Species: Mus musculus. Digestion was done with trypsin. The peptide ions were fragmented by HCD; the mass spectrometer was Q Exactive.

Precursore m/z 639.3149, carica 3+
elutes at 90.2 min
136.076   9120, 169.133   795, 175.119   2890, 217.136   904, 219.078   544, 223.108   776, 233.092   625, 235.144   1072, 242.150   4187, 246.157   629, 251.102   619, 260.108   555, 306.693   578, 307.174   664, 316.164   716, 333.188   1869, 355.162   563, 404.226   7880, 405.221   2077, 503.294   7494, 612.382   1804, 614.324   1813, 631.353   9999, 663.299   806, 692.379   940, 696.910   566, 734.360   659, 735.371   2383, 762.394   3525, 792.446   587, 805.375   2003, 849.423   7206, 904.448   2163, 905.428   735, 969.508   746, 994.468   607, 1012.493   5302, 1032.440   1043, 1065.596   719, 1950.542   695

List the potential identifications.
{"LQYVEDGVYSMQVASAR": "almost certain, 99%"}

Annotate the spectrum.
136.076 immonium Y
175.119 y1
219.078 int. SM
223.108 int. YS-CO
233.092 int. YS-H2O
242.150 b2
246.157 y2
251.102 int. YS
260.108 int. MQ
307.174 y6-H2O++
316.164 y3-NH3
333.188 y3
404.226 y4
503.294 y5
614.324 y6-NH3
631.353 y6
762.394 y7
805.375 b7
849.423 y8
904.448 b8
1012.493 y9

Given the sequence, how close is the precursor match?
+4.3 ppm, based on a calculated m/z of 639.3121.

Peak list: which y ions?
y1, y2, y3, y4, y5, y6, y7, y8 and y9.

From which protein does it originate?
Cytoskeleton-associated protein 4 (Ckap4, Q8BMK4), residues 393 to 409.